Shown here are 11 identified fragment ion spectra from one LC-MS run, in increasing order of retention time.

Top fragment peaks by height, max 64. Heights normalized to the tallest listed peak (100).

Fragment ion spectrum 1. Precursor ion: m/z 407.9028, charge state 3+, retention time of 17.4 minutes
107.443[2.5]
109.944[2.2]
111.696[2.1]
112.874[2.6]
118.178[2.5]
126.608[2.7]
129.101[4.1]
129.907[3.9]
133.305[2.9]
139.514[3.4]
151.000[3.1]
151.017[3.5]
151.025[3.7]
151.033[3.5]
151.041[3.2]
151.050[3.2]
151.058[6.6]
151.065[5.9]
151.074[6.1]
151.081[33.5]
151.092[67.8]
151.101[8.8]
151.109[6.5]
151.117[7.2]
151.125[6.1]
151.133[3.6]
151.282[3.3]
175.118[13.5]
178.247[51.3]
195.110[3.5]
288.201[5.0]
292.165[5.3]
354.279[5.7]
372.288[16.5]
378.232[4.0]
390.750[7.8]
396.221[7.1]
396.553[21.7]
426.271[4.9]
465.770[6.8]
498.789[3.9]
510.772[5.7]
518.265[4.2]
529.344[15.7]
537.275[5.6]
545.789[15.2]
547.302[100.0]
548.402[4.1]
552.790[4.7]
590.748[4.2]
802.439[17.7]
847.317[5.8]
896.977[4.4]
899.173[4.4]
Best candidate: KYKSGEQILR
Probability correct: 0.99
PTMs: none
Monoisotopic mass: 1220.6877 Da
Order not fixed by the main ion series: S4-E6, Q7-I8
Labelled peaks:
107.443[2.5] ?
109.944[2.2] ?
111.696[2.1] ?
112.874[2.6] ?
118.178[2.5] ?
126.608[2.7] ?
129.101[4.1] ?
129.907[3.9] ?
133.305[2.9] ?
139.514[3.4] ?
151.000[3.1] ?
151.017[3.5] ?
151.025[3.7] ?
151.033[3.5] ?
151.041[3.2] ?
151.050[3.2] ?
151.058[6.6] ?
151.065[5.9] ?
151.074[6.1] ?
151.081[33.5] ?
151.092[67.8] ?
151.101[8.8] ?
151.109[6.5] ?
151.117[7.2] ?
151.125[6.1] ?
151.133[3.6] ?
151.282[3.3] ?
175.118[13.5] y1
178.247[51.3] ?
195.110[3.5] ?
288.201[5.0] y2
292.165[5.3] b2
354.279[5.7] ?
372.288[16.5] ?
378.232[4.0] ?
390.750[7.8] ?
396.221[7.1] ?
396.553[21.7] ?
426.271[4.9] ?
465.770[6.8] y8²⁺
498.789[3.9] ?
510.772[5.7] ?
518.265[4.2] ?
529.344[15.7] y4
537.275[5.6] ?
545.789[15.2] ?
547.302[100.0] y9²⁺
548.402[4.1] ?
552.790[4.7] ?
590.748[4.2] ?
802.439[17.7] y7
847.317[5.8] ?
896.977[4.4] ?
899.173[4.4] ?

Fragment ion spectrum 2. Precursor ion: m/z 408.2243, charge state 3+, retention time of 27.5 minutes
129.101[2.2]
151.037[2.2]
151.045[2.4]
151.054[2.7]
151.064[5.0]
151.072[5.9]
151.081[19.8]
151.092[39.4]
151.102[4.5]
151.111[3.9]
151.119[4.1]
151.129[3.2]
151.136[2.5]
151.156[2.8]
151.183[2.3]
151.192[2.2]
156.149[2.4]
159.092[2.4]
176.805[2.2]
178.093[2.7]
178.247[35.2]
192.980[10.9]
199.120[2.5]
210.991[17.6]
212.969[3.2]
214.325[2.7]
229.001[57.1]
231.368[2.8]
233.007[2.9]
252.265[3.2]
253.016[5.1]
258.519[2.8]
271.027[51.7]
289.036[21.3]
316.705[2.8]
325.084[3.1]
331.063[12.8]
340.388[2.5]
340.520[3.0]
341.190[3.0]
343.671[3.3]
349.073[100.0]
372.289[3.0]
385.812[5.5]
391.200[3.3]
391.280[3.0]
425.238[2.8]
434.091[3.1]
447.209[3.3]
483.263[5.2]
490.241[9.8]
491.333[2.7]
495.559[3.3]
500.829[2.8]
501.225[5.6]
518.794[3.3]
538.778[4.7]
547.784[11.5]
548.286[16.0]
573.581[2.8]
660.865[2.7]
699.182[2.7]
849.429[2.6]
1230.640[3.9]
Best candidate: KEAIYKERW
Probability correct: 0.90
PTMs: none
Monoisotopic mass: 1221.6506 Da
Order not fixed by the main ion series: A3-I4, Y5-K6, E7-W9
Labelled peaks:
129.101[2.2] ?
151.037[2.2] ?
151.045[2.4] ?
151.054[2.7] ?
151.064[5.0] ?
151.072[5.9] ?
151.081[19.8] ?
151.092[39.4] ?
151.102[4.5] ?
151.111[3.9] ?
151.119[4.1] ?
151.129[3.2] ?
151.136[2.5] ?
151.156[2.8] ?
151.183[2.3] ?
151.192[2.2] ?
156.149[2.4] ?
159.092[2.4] imm(W)
176.805[2.2] ?
178.093[2.7] ?
178.247[35.2] ?
192.980[10.9] ?
199.120[2.5] ?
210.991[17.6] ?
212.969[3.2] ?
214.325[2.7] ?
229.001[57.1] ?
231.368[2.8] ?
233.007[2.9] ?
252.265[3.2] ?
253.016[5.1] ?
258.519[2.8] ?
271.027[51.7] ?
289.036[21.3] ?
316.705[2.8] ?
325.084[3.1] ?
331.063[12.8] ?
340.388[2.5] ?
340.520[3.0] ?
341.190[3.0] ?
343.671[3.3] ?
349.073[100.0] ?
372.289[3.0] ?
385.812[5.5] ?
391.200[3.3] y5²⁺
391.280[3.0] ?
425.238[2.8] b4-NH3
434.091[3.1] ?
447.209[3.3] ?
483.263[5.2] y7²⁺
490.241[9.8] y3
491.333[2.7] ?
495.559[3.3] ?
500.829[2.8] ?
501.225[5.6] ?
518.794[3.3] ?
538.778[4.7] y8-H2O²⁺
547.784[11.5] y8²⁺
548.286[16.0] ?
573.581[2.8] ?
660.865[2.7] ?
699.182[2.7] ?
849.429[2.6] ?
1230.640[3.9] ?

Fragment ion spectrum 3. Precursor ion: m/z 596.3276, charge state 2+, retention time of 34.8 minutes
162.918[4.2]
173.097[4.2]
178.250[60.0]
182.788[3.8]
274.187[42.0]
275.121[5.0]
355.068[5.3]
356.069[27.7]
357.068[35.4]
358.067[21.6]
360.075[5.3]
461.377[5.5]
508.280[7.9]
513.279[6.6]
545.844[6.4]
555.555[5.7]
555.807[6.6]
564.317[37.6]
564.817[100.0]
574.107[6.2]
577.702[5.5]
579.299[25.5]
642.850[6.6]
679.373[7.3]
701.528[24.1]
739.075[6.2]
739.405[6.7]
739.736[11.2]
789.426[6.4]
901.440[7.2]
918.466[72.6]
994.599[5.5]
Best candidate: RVQEYLEVR
Probability correct: 0.85
PTMs: none
Monoisotopic mass: 1190.6408 Da
Order not fixed by the main ion series: R1-E4, Y5-L6, V8-R9
Labelled peaks:
162.918[4.2] ?
173.097[4.2] ?
178.250[60.0] ?
182.788[3.8] ?
274.187[42.0] y2
275.121[5.0] ?
355.068[5.3] ?
356.069[27.7] ?
357.068[35.4] ?
358.067[21.6] ?
360.075[5.3] ?
461.377[5.5] ?
508.280[7.9] ?
513.279[6.6] b4
545.844[6.4] ?
555.555[5.7] ?
555.807[6.6] ?
564.317[37.6] ?
564.817[100.0] ?
574.107[6.2] ?
577.702[5.5] ?
579.299[25.5] ?
642.850[6.6] ?
679.373[7.3] y5
701.528[24.1] ?
739.075[6.2] ?
739.405[6.7] ?
739.736[11.2] ?
789.426[6.4] b6
901.440[7.2] b7-NH3
918.466[72.6] b7
994.599[5.5] ?

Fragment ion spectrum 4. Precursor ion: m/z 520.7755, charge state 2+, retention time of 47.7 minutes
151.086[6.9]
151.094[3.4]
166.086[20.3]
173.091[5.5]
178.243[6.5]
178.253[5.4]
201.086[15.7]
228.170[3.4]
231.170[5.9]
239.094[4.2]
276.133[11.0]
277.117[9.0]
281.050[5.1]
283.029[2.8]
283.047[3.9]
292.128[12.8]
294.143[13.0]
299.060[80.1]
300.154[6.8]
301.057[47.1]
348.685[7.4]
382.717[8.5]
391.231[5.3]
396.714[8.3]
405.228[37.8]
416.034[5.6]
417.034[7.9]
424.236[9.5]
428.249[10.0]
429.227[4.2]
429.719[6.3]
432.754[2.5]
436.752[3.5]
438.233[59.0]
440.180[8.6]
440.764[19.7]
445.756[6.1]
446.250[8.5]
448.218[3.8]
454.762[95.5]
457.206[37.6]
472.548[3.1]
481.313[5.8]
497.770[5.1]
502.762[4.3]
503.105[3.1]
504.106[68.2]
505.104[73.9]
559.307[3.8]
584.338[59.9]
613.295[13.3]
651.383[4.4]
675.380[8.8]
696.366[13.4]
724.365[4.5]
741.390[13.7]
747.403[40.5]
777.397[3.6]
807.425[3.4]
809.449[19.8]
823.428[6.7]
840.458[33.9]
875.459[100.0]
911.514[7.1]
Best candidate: AEVKGVYQF
Probability correct: 0.99
PTMs: none
Monoisotopic mass: 1039.5338 Da
Order not fixed by the main ion series: A1-E2, G5-V6
Labelled peaks:
151.086[6.9] ?
151.094[3.4] ?
166.086[20.3] y1
173.091[5.5] a2
178.243[6.5] ?
178.253[5.4] ?
201.086[15.7] b2
228.170[3.4] int. VK
231.170[5.9] ?
239.094[4.2] ?
276.133[11.0] y2-H2O
277.117[9.0] y2-NH3
281.050[5.1] ?
283.029[2.8] ?
283.047[3.9] ?
292.128[12.8] int. YQ
294.143[13.0] y2
299.060[80.1] ?
300.154[6.8] b3
301.057[47.1] ?
348.685[7.4] ?
382.717[8.5] ?
391.231[5.3] ?
396.714[8.3] ?
405.228[37.8] ?
416.034[5.6] ?
417.034[7.9] ?
424.236[9.5] ?
428.249[10.0] b4
429.227[4.2] b8-H2O²⁺
429.719[6.3] b8-NH3²⁺
432.754[2.5] ?
436.752[3.5] ?
438.233[59.0] b8²⁺
440.180[8.6] y3-NH3
440.764[19.7] ?
445.756[6.1] ?
446.250[8.5] ?
448.218[3.8] int. GVYQ
454.762[95.5] ?
457.206[37.6] y3
472.548[3.1] ?
481.313[5.8] ?
497.770[5.1] ?
502.762[4.3] ?
503.105[3.1] ?
504.106[68.2] ?
505.104[73.9] ?
559.307[3.8] ?
584.338[59.9] b6
613.295[13.3] y5
651.383[4.4] ?
675.380[8.8] ?
696.366[13.4] ?
724.365[4.5] y6-NH3
741.390[13.7] y6
747.403[40.5] b7
777.397[3.6] ?
807.425[3.4] ?
809.449[19.8] ?
823.428[6.7] y7-NH3
840.458[33.9] y7
875.459[100.0] b8
911.514[7.1] ?
Likely interfering peptide: KESTLHLVL, charge 2, m/z 520.31; its peaks: y2 231.170, y4 481.313, b5 559.307, b6 696.366, b7 809.449, y8 911.514

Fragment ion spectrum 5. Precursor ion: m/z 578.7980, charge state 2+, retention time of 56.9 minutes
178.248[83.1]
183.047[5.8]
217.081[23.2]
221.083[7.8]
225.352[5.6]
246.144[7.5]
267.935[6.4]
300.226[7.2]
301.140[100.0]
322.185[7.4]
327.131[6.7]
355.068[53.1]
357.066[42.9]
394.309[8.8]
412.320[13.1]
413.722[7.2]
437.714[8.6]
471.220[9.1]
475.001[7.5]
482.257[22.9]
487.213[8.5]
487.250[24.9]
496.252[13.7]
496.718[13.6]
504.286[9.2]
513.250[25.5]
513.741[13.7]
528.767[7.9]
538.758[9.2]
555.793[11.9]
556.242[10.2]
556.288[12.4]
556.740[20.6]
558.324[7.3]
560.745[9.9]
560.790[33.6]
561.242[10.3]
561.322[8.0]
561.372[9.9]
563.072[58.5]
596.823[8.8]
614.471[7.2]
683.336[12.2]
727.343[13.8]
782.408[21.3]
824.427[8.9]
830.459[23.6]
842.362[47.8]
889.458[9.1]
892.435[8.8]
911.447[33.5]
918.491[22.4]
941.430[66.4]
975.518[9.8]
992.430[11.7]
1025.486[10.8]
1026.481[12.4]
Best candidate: YYKDIVENI
Probability correct: 0.90
PTMs: none
Monoisotopic mass: 1155.5812 Da
Order not fixed by the main ion series: K3-I5
Labelled peaks:
178.248[83.1] ?
183.047[5.8] ?
217.081[23.2] ?
221.083[7.8] ?
225.352[5.6] ?
246.144[7.5] y2
267.935[6.4] ?
300.226[7.2] ?
301.140[100.0] ?
322.185[7.4] ?
327.131[6.7] b2
355.068[53.1] ?
357.066[42.9] ?
394.309[8.8] ?
412.320[13.1] ?
413.722[7.2] ?
437.714[8.6] ?
471.220[9.1] ?
475.001[7.5] ?
482.257[22.9] ?
487.213[8.5] ?
487.250[24.9] ?
496.252[13.7] ?
496.718[13.6] ?
504.286[9.2] ?
513.250[25.5] b8²⁺
513.741[13.7] ?
528.767[7.9] ?
538.758[9.2] ?
555.793[11.9] ?
556.242[10.2] ?
556.288[12.4] ?
556.740[20.6] ?
558.324[7.3] ?
560.745[9.9] ?
560.790[33.6] ?
561.242[10.3] ?
561.322[8.0] ?
561.372[9.9] ?
563.072[58.5] ?
596.823[8.8] ?
614.471[7.2] ?
683.336[12.2] b5
727.343[13.8] ?
782.408[21.3] b6
824.427[8.9] ?
830.459[23.6] y7
842.362[47.8] ?
889.458[9.1] ?
892.435[8.8] ?
911.447[33.5] b7
918.491[22.4] ?
941.430[66.4] ?
975.518[9.8] y8-H2O
992.430[11.7] ?
1025.486[10.8] b8
1026.481[12.4] b8 iso1
Likely interfering peptide: SEVDFEERF, charge 2, m/z 579.26; its peaks: b2 217.081, y2 322.185, y5 727.343, y6 842.362, y7 941.430, b8 992.430

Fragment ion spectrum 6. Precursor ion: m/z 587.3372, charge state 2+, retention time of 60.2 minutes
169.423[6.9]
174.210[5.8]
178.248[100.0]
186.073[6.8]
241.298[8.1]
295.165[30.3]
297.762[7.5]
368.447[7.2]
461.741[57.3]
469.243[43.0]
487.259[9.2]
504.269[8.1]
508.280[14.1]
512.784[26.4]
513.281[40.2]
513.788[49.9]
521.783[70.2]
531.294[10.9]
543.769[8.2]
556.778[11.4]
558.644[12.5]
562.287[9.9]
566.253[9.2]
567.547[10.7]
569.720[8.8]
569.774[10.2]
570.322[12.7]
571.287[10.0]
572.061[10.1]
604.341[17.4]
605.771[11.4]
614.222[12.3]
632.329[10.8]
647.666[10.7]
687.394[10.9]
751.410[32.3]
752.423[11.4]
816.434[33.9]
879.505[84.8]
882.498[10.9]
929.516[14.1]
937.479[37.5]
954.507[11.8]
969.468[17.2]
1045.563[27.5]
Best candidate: KYNVVFKYL
Probability correct: 0.99
PTMs: none
Monoisotopic mass: 1172.6594 Da
Order not fixed by the main ion series: N3-V5
Labelled peaks:
169.423[6.9] ?
174.210[5.8] ?
178.248[100.0] ?
186.073[6.8] ?
241.298[8.1] ?
295.165[30.3] y2
297.762[7.5] ?
368.447[7.2] ?
461.741[57.3] ?
469.243[43.0] ?
487.259[9.2] b4-H2O
504.269[8.1] ?
508.280[14.1] ?
512.784[26.4] b8-H2O²⁺
513.281[40.2] b8-NH3²⁺
513.788[49.9] ?
521.783[70.2] b8²⁺
531.294[10.9] ?
543.769[8.2] ?
556.778[11.4] ?
558.644[12.5] ?
562.287[9.9] ?
566.253[9.2] ?
567.547[10.7] ?
569.720[8.8] ?
569.774[10.2] ?
570.322[12.7] y4
571.287[10.0] ?
572.061[10.1] ?
604.341[17.4] b5
605.771[11.4] ?
614.222[12.3] ?
632.329[10.8] ?
647.666[10.7] ?
687.394[10.9] ?
751.410[32.3] b6
752.423[11.4] ?
816.434[33.9] ?
879.505[84.8] b7
882.498[10.9] y7
929.516[14.1] ?
937.479[37.5] ?
954.507[11.8] ?
969.468[17.2] ?
1045.563[27.5] y8

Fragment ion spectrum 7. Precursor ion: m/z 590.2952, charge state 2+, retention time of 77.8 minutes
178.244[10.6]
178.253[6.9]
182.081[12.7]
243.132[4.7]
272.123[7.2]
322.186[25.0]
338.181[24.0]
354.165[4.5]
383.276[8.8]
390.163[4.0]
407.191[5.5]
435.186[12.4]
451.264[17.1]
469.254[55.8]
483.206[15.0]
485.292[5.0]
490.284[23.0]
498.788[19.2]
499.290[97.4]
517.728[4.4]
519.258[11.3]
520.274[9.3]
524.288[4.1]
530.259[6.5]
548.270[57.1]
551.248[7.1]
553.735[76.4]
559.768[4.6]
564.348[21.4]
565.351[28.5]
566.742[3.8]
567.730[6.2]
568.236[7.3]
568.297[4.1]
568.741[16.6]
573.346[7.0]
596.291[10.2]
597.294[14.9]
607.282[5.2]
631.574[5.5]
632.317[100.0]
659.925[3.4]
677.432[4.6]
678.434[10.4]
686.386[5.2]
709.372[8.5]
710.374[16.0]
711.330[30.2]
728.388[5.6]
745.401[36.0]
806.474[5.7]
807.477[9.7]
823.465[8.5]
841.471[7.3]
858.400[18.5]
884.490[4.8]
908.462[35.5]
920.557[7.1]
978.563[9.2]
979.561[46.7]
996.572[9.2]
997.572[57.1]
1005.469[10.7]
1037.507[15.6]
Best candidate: AAEYLYFFR
Probability correct: 0.99
PTMs: none
Monoisotopic mass: 1178.5760 Da
Order not fixed by the main ion series: none
Labelled peaks:
178.244[10.6] ?
178.253[6.9] ?
182.081[12.7] ?
243.132[4.7] ?
272.123[7.2] b3
322.186[25.0] y2
338.181[24.0] ?
354.165[4.5] ?
383.276[8.8] ?
390.163[4.0] ?
407.191[5.5] a4
435.186[12.4] b4
451.264[17.1] ?
469.254[55.8] y3
483.206[15.0] ?
485.292[5.0] ?
490.284[23.0] ?
498.788[19.2] ?
499.290[97.4] ?
517.728[4.4] ?
519.258[11.3] y7²⁺
520.274[9.3] a5
524.288[4.1] ?
530.259[6.5] b5-H2O
548.270[57.1] b5
551.248[7.1] ?
553.735[76.4] ?
559.768[4.6] ?
564.348[21.4] ?
565.351[28.5] ?
566.742[3.8] ?
567.730[6.2] ?
568.236[7.3] ?
568.297[4.1] ?
568.741[16.6] ?
573.346[7.0] ?
596.291[10.2] ?
597.294[14.9] ?
607.282[5.2] ?
631.574[5.5] ?
632.317[100.0] y4
659.925[3.4] ?
677.432[4.6] ?
678.434[10.4] ?
686.386[5.2] ?
709.372[8.5] ?
710.374[16.0] ?
711.330[30.2] b6
728.388[5.6] ?
745.401[36.0] y5
806.474[5.7] ?
807.477[9.7] ?
823.465[8.5] ?
841.471[7.3] ?
858.400[18.5] b7
884.490[4.8] ?
908.462[35.5] y6
920.557[7.1] ?
978.563[9.2] ?
979.561[46.7] ?
996.572[9.2] ?
997.572[57.1] ?
1005.469[10.7] b8
1037.507[15.6] y7
Likely interfering peptide: EEIEILLRY, charge 2, m/z 589.33; its peaks: y1 182.081, y2 338.181, y3 451.264, y4 564.348, y5 677.432, y6 806.474, b8 996.572

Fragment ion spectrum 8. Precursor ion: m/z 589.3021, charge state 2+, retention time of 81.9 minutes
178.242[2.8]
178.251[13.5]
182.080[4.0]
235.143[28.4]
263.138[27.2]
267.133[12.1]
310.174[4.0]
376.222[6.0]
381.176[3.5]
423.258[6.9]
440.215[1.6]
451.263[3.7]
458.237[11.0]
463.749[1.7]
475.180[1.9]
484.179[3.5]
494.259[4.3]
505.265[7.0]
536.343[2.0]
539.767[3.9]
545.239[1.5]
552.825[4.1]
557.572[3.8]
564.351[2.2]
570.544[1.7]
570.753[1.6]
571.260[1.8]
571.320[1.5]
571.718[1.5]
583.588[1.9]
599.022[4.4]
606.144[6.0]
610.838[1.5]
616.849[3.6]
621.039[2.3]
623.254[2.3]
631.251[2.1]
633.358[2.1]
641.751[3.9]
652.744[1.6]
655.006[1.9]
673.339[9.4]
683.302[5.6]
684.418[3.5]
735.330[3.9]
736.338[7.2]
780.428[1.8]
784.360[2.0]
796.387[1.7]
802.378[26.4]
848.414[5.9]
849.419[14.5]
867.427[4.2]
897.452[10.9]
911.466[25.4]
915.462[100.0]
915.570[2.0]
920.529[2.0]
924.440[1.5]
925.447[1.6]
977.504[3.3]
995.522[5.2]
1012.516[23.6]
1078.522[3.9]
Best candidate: VYLEKFMTF
Probability correct: 0.99
PTMs: none
Monoisotopic mass: 1176.5889 Da
Order not fixed by the main ion series: none
Labelled peaks:
178.242[2.8] ?
178.251[13.5] ?
182.080[4.0] ?
235.143[28.4] a2
263.138[27.2] b2
267.133[12.1] y2
310.174[4.0] ?
376.222[6.0] b3
381.176[3.5] ?
423.258[6.9] ?
440.215[1.6] ?
451.263[3.7] ?
458.237[11.0] y7²⁺
463.749[1.7] ?
475.180[1.9] ?
484.179[3.5] ?
494.259[4.3] ?
505.265[7.0] b4
536.343[2.0] ?
539.767[3.9] y8²⁺
545.239[1.5] y4
552.825[4.1] ?
557.572[3.8] ?
564.351[2.2] ?
570.544[1.7] ?
570.753[1.6] ?
571.260[1.8] ?
571.320[1.5] ?
571.718[1.5] ?
583.588[1.9] ?
599.022[4.4] ?
606.144[6.0] ?
610.838[1.5] ?
616.849[3.6] ?
621.039[2.3] ?
623.254[2.3] ?
631.251[2.1] ?
633.358[2.1] b5
641.751[3.9] ?
652.744[1.6] ?
655.006[1.9] ?
673.339[9.4] y5
683.302[5.6] ?
684.418[3.5] ?
735.330[3.9] ?
736.338[7.2] ?
780.428[1.8] b6
784.360[2.0] y6-H2O
796.387[1.7] ?
802.378[26.4] y6
848.414[5.9] ?
849.419[14.5] ?
867.427[4.2] ?
897.452[10.9] y7-H2O
911.466[25.4] b7
915.462[100.0] y7
915.570[2.0] ?
920.529[2.0] ?
924.440[1.5] ?
925.447[1.6] ?
977.504[3.3] ?
995.522[5.2] ?
1012.516[23.6] b8
1078.522[3.9] y8
Likely interfering peptide: YYLNEIQSF, charge 2, m/z 588.78; its peaks: y3 381.176, b3 440.215, y4 494.259, b5 683.302, b6 796.387, b7 924.440

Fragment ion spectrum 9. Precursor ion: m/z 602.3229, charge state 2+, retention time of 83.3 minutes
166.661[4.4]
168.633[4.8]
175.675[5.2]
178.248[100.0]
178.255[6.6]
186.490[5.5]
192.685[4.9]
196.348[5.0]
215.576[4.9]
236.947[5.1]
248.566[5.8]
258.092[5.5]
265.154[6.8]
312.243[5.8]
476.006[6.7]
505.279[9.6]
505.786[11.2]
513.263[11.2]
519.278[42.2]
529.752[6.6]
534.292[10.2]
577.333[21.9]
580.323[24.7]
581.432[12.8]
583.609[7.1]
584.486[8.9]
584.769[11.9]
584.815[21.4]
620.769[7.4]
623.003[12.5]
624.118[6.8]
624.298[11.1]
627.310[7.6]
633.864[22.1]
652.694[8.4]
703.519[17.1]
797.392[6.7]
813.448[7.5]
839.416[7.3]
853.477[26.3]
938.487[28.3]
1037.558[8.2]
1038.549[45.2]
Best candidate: AEIQANLIGQF
Probability correct: 0.90
PTMs: none
Monoisotopic mass: 1202.6295 Da
Order not fixed by the main ion series: A1-A5, G9-Q10
Labelled peaks:
166.661[4.4] ?
168.633[4.8] ?
175.675[5.2] ?
178.248[100.0] ?
178.255[6.6] ?
186.490[5.5] ?
192.685[4.9] ?
196.348[5.0] ?
215.576[4.9] ?
236.947[5.1] ?
248.566[5.8] ?
258.092[5.5] ?
265.154[6.8] ?
312.243[5.8] ?
476.006[6.7] ?
505.279[9.6] ?
505.786[11.2] ?
513.263[11.2] b5
519.278[42.2] ?
529.752[6.6] ?
534.292[10.2] ?
577.333[21.9] y5
580.323[24.7] ?
581.432[12.8] ?
583.609[7.1] ?
584.486[8.9] ?
584.769[11.9] ?
584.815[21.4] ?
620.769[7.4] ?
623.003[12.5] ?
624.118[6.8] ?
624.298[11.1] ?
627.310[7.6] b6
633.864[22.1] ?
652.694[8.4] ?
703.519[17.1] ?
797.392[6.7] ?
813.448[7.5] ?
839.416[7.3] ?
853.477[26.3] b8
938.487[28.3] ?
1037.558[8.2] ?
1038.549[45.2] b10

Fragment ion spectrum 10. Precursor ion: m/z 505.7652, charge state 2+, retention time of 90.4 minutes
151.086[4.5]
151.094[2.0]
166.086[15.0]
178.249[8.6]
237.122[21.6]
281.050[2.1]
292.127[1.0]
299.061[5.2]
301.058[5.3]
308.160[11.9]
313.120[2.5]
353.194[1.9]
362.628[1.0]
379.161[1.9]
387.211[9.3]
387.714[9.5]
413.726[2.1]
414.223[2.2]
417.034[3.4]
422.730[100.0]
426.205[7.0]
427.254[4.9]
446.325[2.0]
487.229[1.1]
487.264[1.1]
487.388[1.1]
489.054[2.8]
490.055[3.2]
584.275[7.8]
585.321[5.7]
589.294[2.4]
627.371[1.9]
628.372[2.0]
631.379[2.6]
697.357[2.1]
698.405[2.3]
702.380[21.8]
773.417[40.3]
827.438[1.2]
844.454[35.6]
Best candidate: AEIISALM(ox)F
Probability correct: 0.90
PTMs: oxidation on M8
Monoisotopic mass: 1009.5154 Da
Order not fixed by the main ion series: A1-I3, S5-A6
Labelled peaks:
151.086[4.5] ?
151.094[2.0] ?
166.086[15.0] y1
178.249[8.6] ?
237.122[21.6] ?
281.050[2.1] ?
292.127[1.0] ?
299.061[5.2] ?
301.058[5.3] ?
308.160[11.9] ?
313.120[2.5] y2
353.194[1.9] ?
362.628[1.0] ?
379.161[1.9] ?
387.211[9.3] ?
387.714[9.5] ?
413.726[2.1] ?
414.223[2.2] ?
417.034[3.4] ?
422.730[100.0] ?
426.205[7.0] y3
427.254[4.9] b4
446.325[2.0] ?
487.229[1.1] ?
487.264[1.1] ?
487.388[1.1] ?
489.054[2.8] ?
490.055[3.2] ?
584.275[7.8] y5
585.321[5.7] b6
589.294[2.4] ?
627.371[1.9] ?
628.372[2.0] ?
631.379[2.6] ?
697.357[2.1] y6
698.405[2.3] b7
702.380[21.8] ?
773.417[40.3] ?
827.438[1.2] b8-H2O
844.454[35.6] ?
Likely interfering peptide: QYSPLLAAF, charge 2, m/z 505.27; its peaks: y2 237.122, b2 292.127, y3 308.160, b3 379.161, b5 589.294, y6 631.379, b6 702.380, b7 773.417, b8 844.454

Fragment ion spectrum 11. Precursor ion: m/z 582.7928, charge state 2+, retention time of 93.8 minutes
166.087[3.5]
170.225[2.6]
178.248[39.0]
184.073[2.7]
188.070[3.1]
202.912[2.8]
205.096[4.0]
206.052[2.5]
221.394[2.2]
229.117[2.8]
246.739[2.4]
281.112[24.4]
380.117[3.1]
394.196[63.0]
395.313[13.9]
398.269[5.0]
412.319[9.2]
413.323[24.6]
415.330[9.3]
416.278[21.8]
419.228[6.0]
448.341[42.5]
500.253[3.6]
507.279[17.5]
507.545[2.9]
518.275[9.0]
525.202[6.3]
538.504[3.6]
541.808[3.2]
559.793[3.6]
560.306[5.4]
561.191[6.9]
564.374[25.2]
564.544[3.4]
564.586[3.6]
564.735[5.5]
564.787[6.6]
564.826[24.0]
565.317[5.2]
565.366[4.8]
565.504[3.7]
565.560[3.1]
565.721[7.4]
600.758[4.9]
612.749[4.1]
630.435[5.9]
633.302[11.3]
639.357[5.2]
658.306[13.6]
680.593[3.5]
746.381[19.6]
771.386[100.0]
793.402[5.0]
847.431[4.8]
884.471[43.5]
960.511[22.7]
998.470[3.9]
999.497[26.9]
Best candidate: EEISQAILDF
Probability correct: 0.90
Could also be: ELSQEALLDF, probability 0.10
PTMs: none
Monoisotopic mass: 1163.5710 Da
Order not fixed by the main ion series: E1-I3, S4-A6
Labelled peaks for the leading candidate:
166.087[3.5] y1
170.225[2.6] ?
178.248[39.0] ?
184.073[2.7] ?
188.070[3.1] ?
202.912[2.8] ?
205.096[4.0] ?
206.052[2.5] ?
221.394[2.2] ?
229.117[2.8] int. LD
246.739[2.4] ?
281.112[24.4] y2
380.117[3.1] ?
394.196[63.0] y3
395.313[13.9] ?
398.269[5.0] ?
412.319[9.2] ?
413.323[24.6] ?
415.330[9.3] ?
416.278[21.8] ?
419.228[6.0] ?
448.341[42.5] ?
500.253[3.6] ?
507.279[17.5] y4
507.545[2.9] ?
518.275[9.0] ?
525.202[6.3] ?
538.504[3.6] ?
541.808[3.2] ?
559.793[3.6] ?
560.306[5.4] y5-H2O
561.191[6.9] ?
564.374[25.2] ?
564.544[3.4] ?
564.586[3.6] ?
564.735[5.5] ?
564.787[6.6] ?
564.826[24.0] ?
565.317[5.2] ?
565.366[4.8] ?
565.504[3.7] ?
565.560[3.1] ?
565.721[7.4] ?
600.758[4.9] ?
612.749[4.1] ?
630.435[5.9] ?
633.302[11.3] ?
639.357[5.2] ?
658.306[13.6] b6
680.593[3.5] ?
746.381[19.6] ?
771.386[100.0] b7
793.402[5.0] y7
847.431[4.8] ?
884.471[43.5] b8
960.511[22.7] ?
998.470[3.9] ?
999.497[26.9] b9

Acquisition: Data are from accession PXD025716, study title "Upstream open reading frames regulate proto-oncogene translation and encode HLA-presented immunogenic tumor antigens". The sample was taken from Homo sapiens. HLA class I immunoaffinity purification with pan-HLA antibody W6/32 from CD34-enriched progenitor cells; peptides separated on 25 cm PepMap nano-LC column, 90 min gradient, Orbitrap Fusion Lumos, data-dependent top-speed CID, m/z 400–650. Recorded for this sample: material: CD34-enriched hematopoietic progenitor cells from mobilized blood; clinical group: benign (no hematological malignancy); extract: HLA class I peptides (W6/32 immunoaffinity); method: nano-LC-MS/MS, Orbitrap Fusion Lumos, CID, positive. The spectra come from peptides that were not subjected to protease digestion. Fragmented by CID.